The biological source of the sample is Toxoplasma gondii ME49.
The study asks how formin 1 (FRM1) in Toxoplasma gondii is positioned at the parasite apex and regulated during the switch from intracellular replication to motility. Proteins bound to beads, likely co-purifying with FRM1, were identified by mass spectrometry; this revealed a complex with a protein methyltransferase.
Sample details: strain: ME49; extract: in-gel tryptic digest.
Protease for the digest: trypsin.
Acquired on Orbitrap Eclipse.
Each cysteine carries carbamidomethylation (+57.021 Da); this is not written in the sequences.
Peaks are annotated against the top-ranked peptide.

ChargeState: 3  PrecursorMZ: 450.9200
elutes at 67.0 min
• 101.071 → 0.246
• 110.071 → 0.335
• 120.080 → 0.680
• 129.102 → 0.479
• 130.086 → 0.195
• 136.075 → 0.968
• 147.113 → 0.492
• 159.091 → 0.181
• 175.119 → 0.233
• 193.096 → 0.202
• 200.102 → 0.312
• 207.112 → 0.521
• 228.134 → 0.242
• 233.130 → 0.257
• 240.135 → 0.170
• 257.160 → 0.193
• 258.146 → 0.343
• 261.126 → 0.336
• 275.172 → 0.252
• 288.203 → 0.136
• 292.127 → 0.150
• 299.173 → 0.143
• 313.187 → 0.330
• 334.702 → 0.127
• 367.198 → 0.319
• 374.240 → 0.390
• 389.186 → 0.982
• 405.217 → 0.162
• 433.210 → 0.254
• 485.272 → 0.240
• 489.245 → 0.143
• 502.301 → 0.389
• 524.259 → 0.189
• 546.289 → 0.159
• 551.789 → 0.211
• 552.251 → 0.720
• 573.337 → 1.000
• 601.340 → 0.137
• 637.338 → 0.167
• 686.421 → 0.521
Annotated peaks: 147.113 is y1, 275.172 is y2, 374.240 is y3, 502.301 is y4, 573.337 is y5, 686.421 is y6, 261.126 is b2, 389.186 is b3, 552.251 is b4, 129.102 is y1-H2O, 130.086 is y1-NH3, 257.160 is y2-H2O, 258.146 is y2-NH3, 485.272 is y4-NH3, 233.130 is a2, 200.102 is internal AQ, 228.134 is internal QV, 292.127 is internal QY, 299.173 is internal AQV, 313.187 is internal LAQ, 405.217 is internal IQY, 101.071 is imm. Q, 136.075 is imm. Y
Proposed sequence: M[+15.9949]IQYLLAQVQK - near certain, 99%
Modifications: oxidation on M1
Monoisotopic mass: 1349.7377 Da
Matched intensity: 69%
Bond coverage: 9 of 10
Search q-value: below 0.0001
Species: Toxoplasma gondii
Order not fixed by the main ion series: M1-I2